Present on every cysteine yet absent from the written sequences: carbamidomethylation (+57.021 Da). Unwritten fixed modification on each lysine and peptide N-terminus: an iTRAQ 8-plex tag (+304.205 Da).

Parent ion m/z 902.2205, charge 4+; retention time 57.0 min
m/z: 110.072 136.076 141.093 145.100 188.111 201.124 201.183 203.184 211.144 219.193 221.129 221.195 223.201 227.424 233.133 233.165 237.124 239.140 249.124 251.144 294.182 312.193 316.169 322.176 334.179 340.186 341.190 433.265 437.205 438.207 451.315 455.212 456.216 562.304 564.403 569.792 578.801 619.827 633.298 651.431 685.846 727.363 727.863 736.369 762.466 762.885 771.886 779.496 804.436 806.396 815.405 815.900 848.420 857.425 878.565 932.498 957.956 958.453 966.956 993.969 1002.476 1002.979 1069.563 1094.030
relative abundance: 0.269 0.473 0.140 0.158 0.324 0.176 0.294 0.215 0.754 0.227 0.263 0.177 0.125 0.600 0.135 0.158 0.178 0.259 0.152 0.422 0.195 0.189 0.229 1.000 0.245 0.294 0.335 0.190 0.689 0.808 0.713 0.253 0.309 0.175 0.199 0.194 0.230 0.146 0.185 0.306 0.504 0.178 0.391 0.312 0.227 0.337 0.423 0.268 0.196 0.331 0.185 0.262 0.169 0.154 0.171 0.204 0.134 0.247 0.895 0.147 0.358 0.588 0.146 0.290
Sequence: QELEQHSVDTASTSDAVTFITYVQSLK
P(correct): 99%
Mods: only the fixed ones
Calculated mass: 3604.8722 Da
Precursor error: -5.3 ppm
Explained intensity: 54%
Cleavages seen: 17 of 26
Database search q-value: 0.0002
Neutral mass: 3604.853 Da
Order not shown by the fragments: L3-E4, V8-D9, T13-D15, V17-Y22
Fragment assignments: 110.072: immonium H; 136.076: immonium Y; 201.124: int VT; 221.129: int TF-CO; 249.124: int TF; 433.265: b1; 451.315: y1; 562.304: b2; 564.403: y2; 569.792: b7-H2O++; 578.801: b7++; 619.827: b8-NH3++; 651.431: y3; 685.846: b9++; 727.363: b10-H2O++; 727.863: b10-NH3++; 736.369: b10++; 762.466: y4-NH3; 762.885: b11-H2O++; 771.886: b11++; 779.496: y4; 804.436: b4; 806.396: b12-H2O++; 815.405: b12++; 815.900: b12++ 13C; 857.425: b13-NH3++; 878.565: y5; 932.498: b5; 957.956: b15-H2O++; 958.453: b15-NH3++; 966.956: b15++; 993.969: b16-NH3++; 1002.476: b16++; 1002.979: b16++ 13C; 1069.563: b6; 1094.030: b18-NH3++

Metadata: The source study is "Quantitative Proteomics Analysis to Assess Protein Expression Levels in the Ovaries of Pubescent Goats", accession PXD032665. Biological source: Capra hircus. Experimental condition: strain: Anhui white goat; material: ovary; itraq mix: prepubertal and pubertal ovaries. Proteins were digested with trypsin. Data acquired on Q Exactive HF.